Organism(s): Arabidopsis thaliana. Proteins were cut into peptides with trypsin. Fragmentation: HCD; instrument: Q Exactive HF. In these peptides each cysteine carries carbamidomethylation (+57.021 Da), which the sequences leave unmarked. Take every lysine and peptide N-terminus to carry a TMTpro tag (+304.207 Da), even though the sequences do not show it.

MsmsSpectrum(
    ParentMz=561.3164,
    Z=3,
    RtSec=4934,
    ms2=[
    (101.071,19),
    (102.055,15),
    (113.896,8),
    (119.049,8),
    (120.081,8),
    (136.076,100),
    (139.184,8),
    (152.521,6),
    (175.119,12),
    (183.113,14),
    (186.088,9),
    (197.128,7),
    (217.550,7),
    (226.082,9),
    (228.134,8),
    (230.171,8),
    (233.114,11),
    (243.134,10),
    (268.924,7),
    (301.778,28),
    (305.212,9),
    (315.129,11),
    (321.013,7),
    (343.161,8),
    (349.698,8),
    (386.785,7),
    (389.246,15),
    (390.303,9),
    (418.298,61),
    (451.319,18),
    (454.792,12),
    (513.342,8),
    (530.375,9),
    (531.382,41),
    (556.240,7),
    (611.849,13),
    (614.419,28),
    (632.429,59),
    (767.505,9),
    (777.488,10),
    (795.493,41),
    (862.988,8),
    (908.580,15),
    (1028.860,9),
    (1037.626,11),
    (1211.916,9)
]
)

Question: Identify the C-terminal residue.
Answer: Aspartate, D.

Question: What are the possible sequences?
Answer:
1. LITYLENAVQVD [0.99]

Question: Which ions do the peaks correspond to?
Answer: immonium Q 101.071 | immonium E 102.055 | immonium Y 136.076 | int(NA) 186.088 | int(VQ) 228.134 | y2 233.114 | int(LE) 243.134 | tag ion 305.212 | int(ENA) 315.129 | y3-H2O 343.161 | a1 390.303 | b1 418.298 | b2 531.382 | b3-H2O 614.419 | b3 632.429 | b4-H2O 777.488 | b4 795.493 | b5 908.580 | b6 1037.626

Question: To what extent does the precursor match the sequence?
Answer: Calculated m/z 561.3159 implies an error of +0.9 ppm.

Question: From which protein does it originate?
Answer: Carbamoyl phosphate synthase arginine-specific large chain, chloroplastic (CARB, Q42601), residues 837 to 848 (shared; other genes: 3).